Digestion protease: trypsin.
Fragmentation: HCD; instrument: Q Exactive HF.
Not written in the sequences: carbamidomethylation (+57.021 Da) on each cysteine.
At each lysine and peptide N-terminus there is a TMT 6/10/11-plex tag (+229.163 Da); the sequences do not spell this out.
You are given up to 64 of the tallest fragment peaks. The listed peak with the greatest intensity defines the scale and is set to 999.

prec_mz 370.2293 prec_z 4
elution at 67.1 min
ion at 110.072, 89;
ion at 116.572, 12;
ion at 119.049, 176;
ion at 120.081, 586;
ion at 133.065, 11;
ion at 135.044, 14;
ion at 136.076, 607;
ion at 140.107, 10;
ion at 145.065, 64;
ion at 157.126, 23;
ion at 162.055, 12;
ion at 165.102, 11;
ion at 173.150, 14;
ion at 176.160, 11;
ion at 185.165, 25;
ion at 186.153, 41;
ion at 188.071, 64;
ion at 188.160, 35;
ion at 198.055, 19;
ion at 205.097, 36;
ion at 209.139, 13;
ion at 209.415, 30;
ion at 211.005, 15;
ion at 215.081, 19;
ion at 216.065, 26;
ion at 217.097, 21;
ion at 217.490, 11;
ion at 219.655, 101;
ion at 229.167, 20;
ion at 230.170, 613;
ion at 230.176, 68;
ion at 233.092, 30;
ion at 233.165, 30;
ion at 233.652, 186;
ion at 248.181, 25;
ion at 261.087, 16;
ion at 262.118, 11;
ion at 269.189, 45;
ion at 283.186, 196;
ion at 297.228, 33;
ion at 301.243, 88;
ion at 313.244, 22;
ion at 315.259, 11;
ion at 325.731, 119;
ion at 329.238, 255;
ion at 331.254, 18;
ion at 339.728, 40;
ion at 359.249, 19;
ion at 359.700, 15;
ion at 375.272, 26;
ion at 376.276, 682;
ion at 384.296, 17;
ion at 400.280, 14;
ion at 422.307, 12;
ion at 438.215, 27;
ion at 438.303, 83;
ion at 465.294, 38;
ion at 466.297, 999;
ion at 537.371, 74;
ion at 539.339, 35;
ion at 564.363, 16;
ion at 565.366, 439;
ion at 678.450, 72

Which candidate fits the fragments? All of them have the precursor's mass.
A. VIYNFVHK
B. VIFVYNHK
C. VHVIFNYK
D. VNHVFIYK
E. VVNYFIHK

Candidate C. Compare the matched b and y ions: 2 for A, 2 for B, 9 for C, 3 for D and 2 for E.

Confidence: confident, 99%
Ion assignments:
466.297: b2
376.276: y1
230.170: tag ion
136.076: immonium Y
120.081: immonium F
565.366: b3
329.238: b1
283.186: b3 2+
233.652: b2 2+
110.072: immonium H
301.243: a1
438.303: a2
537.371: a3
678.450: b4
339.728: b4 2+
539.339: y2
359.249: y1-NH3
262.118: FN internal